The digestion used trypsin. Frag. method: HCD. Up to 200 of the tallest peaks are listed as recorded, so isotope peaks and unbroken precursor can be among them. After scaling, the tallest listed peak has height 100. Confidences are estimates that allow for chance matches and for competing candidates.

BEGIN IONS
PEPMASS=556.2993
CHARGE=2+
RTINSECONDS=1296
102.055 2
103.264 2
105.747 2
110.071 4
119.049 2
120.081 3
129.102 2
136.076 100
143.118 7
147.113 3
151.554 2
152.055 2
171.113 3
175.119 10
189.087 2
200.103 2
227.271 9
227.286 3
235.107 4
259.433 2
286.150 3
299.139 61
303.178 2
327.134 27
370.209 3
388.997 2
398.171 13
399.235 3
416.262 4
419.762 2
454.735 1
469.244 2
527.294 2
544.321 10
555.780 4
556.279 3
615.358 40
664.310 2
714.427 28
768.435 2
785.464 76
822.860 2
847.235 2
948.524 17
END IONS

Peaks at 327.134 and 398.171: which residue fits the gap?
The separation is 71.037, consistent with alanine (A) at residue mass 71.037.

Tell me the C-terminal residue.
It is arginine (R).

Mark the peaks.
imm(Y) at 136.076, y7 at 785.464, a2 at 299.139, y5 at 615.358, y6 at 714.427, b2 at 327.134, y8 at 948.524, b3 at 398.171, y1 at 175.119, y4 at 544.321, internal-AV-CO at 143.118, internal-YA at 235.107, y3 at 416.262, y2-NH3 at 286.150, internal-QIQ at 370.209, y3-NH3 at 399.235, internal-AV at 171.113, y2 at 303.178, y7-NH3 at 768.435, y4-NH3 at 527.294, internal-AQ at 200.103

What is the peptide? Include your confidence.
YYAVAQIQR - very strong

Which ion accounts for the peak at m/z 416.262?
m/z 416.262 is due to y3, that is, the last 3 residues (IQR), charge 1+.

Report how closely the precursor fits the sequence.
The expected m/z is 556.2984, making the error +1.7 ppm.

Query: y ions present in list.
y1, y2, y3, y4, y5, y6, y7 and y8.